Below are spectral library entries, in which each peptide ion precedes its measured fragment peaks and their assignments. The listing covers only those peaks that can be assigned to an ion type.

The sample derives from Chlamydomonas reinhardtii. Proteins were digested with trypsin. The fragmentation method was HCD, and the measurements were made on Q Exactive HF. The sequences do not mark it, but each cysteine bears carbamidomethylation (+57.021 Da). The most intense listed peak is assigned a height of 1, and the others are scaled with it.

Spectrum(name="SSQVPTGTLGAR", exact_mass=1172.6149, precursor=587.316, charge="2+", m_z=[101.071,157.061,175.072,175.119,285.119,303.130,374.204,386.717,402.199,574.331,675.378,754.417,755.408,772.431,871.502], y=[0.720,0.051,0.033,0.131,0.117,0.219,0.042,0.054,0.033,0.046,0.054,0.040,0.045,1.000,0.098], annotation=["Q immonium","b2-H2O+","b2+","y1+","b3-H2O+","b3+","a4+","y8++","b4+","y6+","y7+","y8-H2O+","y8-NH3+","y8+","y9+"])
ID confidence: 99%

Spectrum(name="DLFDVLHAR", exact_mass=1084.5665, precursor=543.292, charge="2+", m_z=[110.072,120.081,158.093,175.119,187.108,201.124,209.103,215.103,229.118,235.108,246.156,248.653,251.150,263.103,298.187,355.700,362.171,366.188,376.188,383.215,429.236,479.274,491.213,496.299,595.367,693.366,710.394,857.462], y=[0.094,0.552,0.025,0.178,0.038,1.000,0.020,0.025,0.311,0.044,0.110,0.024,0.033,0.101,0.042,0.032,0.042,0.050,0.031,0.197,0.083,0.021,0.060,0.279,0.287,0.029,0.409,0.311], annotation=["H immonium","F immonium","y1-NH3+","y1+","int DV-CO","a2+","int HA","int DV","b2+","int FD-CO","y2+","y4++","int LH","int FD","y5++","y6++","int FDV","y3-NH3+","b3+","y3+","y7++","y4-NH3+","b4+","y4+","y5+","y6-NH3+","y6+","y7+"])
ID confidence: 99%

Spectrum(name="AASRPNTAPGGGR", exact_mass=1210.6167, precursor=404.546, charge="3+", m_z=[112.087,115.087,141.102,143.081,155.082,158.093,169.097,175.119,212.103,222.122,269.124,289.162,340.679,346.183,349.683,426.212,443.236,535.282,570.797,597.309,670.365,680.345,698.357,826.419], y=[0.075,0.277,0.067,0.141,0.034,0.157,0.030,0.312,0.083,0.279,0.040,0.046,0.089,0.262,0.062,0.081,1.000,0.128,0.048,0.088,0.127,0.163,0.178,0.028], annotation=["R-NH3 immonium","a2+","int AP-CO","b2+","int PG","y1-NH3+","int AP","y1+","b3-H2O+","y5++","int PGGG","y3+","b7-H2O++","y4+","b7++","y5-NH3+","y5+","y11++","y12++","b6+","a7+","b7-H2O+","b7+","y9+"])
ID confidence: 99%

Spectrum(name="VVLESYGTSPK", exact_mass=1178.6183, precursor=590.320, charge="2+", m_z=[129.103,130.086,136.076,147.113,171.149,185.165,199.144,213.160,215.139,226.155,243.134,244.165,312.228,313.187,330.167,331.198,342.200,432.244,489.267,652.328,721.346,739.363,850.391,868.405,963.477,981.489,1080.557], y=[0.088,0.029,0.036,0.066,1.000,0.068,0.588,0.048,0.173,0.057,0.113,0.236,0.042,0.025,0.027,0.151,0.020,0.031,0.136,0.102,0.032,0.301,0.070,0.257,0.028,0.450,0.052], annotation=["y1-H2O+","y1-NH3+","Y immonium","y1+","a2+","int VL-CO","b2+","int VL","int LE-CO","y2-H2O+","int LE","y2+","b3+","y3-H2O+","int LES","y3+","int VLE","y4+","y5+","y6+","y7-H2O+","y7+","y8-H2O+","y8+","y9-H2O+","y9+","y10+"])
ID confidence: 99%

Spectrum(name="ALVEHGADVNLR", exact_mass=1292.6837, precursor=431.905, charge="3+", m_z=[110.072,157.134,175.119,185.128,288.204,366.177,402.245,441.233,496.748,501.316,555.286,616.338,687.379,744.401,881.459], y=[0.658,1.000,0.393,0.203,0.086,0.098,0.116,0.591,0.108,0.181,0.167,0.111,0.133,0.742,0.163], annotation=["H immonium","a2+","y1+","b2+","y2+","int VEH","y3+","y8++","y9-H2O++","y4+","y10++","y5+","y6+","y7+","y8+"])
ID confidence: 99%

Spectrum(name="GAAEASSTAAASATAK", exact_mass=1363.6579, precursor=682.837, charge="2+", m_z=[101.071,129.066,129.102,147.113,200.103,218.150,272.124,301.150,311.134,319.197,329.145,372.186,390.235,400.182,477.268,548.303,619.343,690.378,791.429,878.457,965.489,1036.525], y=[0.198,0.564,0.311,0.187,1.000,0.180,0.376,0.269,0.250,0.248,0.517,0.173,0.177,0.187,0.319,0.189,0.305,0.396,0.368,0.452,0.782,0.420], annotation=["a2+","b2+","y1-H2O+","y1+","b3+","y2+","int AAE","a4+","b4-H2O+","y3+","b4+","a5+","y4+","b5+","y5+","y6+","y7+","y8+","y9+","y10+","y11+","y12+"])
ID confidence: 99%